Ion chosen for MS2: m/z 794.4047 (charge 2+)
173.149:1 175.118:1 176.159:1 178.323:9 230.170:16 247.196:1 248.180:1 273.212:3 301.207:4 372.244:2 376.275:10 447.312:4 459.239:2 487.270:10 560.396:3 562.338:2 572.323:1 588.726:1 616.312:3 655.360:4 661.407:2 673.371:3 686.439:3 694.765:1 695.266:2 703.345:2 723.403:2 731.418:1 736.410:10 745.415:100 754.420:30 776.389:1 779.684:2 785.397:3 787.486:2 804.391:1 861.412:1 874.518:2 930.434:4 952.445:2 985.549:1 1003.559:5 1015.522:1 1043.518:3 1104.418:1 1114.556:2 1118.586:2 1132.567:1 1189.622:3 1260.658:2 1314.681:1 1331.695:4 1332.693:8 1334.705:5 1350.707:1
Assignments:
ion	m/z
y1	376.275
y2	447.312
y3	560.396
b1	301.207
b2	372.244
b3	487.270
b4	616.312
b5	703.345
b6	804.391
b7	861.412
y5-H3PO4	686.439
y6-H3PO4	787.486
y7-H3PO4	874.518
y8-H3PO4	1003.559
y9-H3PO4	1118.586
y10-H3PO4	1189.622
b8-H3PO4	930.434
b9-H3PO4	1043.518
b10-H3PO4	1114.556
a1	273.212
precursor-H3PO4++	745.415
precursor-H2O++	785.397
intact tag	230.170
Leading candidate: [+229.1629]-AADESTGS[+79.9663]IAK[+229.1629], confident
Modified residues: a TMT 6/10/11-plex tag on the N-terminus, phosphorylation on S8 and a TMT 6/10/11-plex tag on K11
Calculated monoisotopic mass: 1586.7959 Da
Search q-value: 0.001
Specificity: one end was not made by the enzyme

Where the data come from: The sample comes from Mus musculus. The proteins were cleaved with trypsin. Instrument for these spectra: Orbitrap Fusion Lumos.